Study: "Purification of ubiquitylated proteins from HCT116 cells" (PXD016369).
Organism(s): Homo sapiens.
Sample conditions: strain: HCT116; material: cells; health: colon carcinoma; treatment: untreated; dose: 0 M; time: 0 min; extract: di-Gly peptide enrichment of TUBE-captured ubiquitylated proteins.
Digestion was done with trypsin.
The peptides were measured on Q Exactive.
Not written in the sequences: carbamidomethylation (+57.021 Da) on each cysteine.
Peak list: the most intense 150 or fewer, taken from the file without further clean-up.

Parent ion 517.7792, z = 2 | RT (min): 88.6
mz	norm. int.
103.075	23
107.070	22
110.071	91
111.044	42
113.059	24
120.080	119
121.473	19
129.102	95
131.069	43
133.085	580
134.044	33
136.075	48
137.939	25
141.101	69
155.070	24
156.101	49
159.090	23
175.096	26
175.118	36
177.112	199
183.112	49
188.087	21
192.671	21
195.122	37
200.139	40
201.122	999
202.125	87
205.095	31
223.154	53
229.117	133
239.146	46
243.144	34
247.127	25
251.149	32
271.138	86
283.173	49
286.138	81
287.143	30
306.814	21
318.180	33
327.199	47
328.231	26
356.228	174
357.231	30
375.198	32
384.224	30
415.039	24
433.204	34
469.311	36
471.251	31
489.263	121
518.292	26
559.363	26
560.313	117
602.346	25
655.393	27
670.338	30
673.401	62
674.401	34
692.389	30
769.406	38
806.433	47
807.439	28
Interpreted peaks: y1 +D at 134.044, y2 +L at 247.127, y3 +K(gg) at 489.263, y4 +I at 602.346, y6 +GF at 806.433, b2 +DI at 229.117, b3 +G at 286.138, b4 +F at 433.204, y3-H2O at 471.251, a2 at 201.122, int(IGF) at 318.180, int(IK(gg)L) at 469.311, int(GFIK(gg)) at 560.313, imm. F at 120.080, a2 isotope at 202.125, b3 isotope at 287.143, y6 isotope at 807.439
Plausible peptides:
1. DIGFIK(gg)LD 0.99
PTMs: a diglycine remnant of ubiquitin on K6; Elemental formula: C47H75N11O15; Bonds covered: 6 of 7; Taxon: Homo sapiens